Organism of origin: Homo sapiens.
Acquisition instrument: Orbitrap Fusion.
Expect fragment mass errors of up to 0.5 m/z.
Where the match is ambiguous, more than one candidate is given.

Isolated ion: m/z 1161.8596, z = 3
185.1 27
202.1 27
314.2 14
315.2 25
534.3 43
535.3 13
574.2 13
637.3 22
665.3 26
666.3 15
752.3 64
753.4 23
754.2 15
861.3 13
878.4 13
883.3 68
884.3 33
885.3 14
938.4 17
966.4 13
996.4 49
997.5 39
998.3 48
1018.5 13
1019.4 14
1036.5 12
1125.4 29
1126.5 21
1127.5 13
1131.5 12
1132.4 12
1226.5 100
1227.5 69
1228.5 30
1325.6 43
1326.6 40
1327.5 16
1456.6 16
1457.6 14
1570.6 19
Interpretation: SNLFEDATSALVTGQSYENMVTEIMSMGYER(+10) (confidence 99%)
Elemental formula: C141[13C]6H229N33[15N]4O54S3
Calculated monoisotopic mass: 3482.5555 Da
Taxon: Homo sapiens
Precursor neutral mass: 3482.557 Da
Fragment annotation:
ion	m/z
y1 +R(+10)	185.1
y2 +E	314.2
y4 +GY	534.3
y5 +M	665.3
y6 +S	752.3
y7 +M	883.3
y8 +I	996.4
y9 +E	1125.4
y10 +T	1226.5
y11 +V	1325.6
y12 +M	1456.6
y13 +N	1570.6
b2 +SN	202.1
b3 +L	315.2
b8	878.4
b10 +SA	1036.5
y16-H2O++	966.4
b5-NH3	574.2
b8-NH3	861.3
b10-H2O	1018.5
b10-NH3	1019.4
b11-H2O	1131.5
y4 M+1	535.3
y6 M+1	753.4
y7 M+1	884.3
y8 M+1	997.5
y9 M+1	1126.5
y10 M+1	1227.5
y11 M+1	1326.6
y12 M+1	1457.6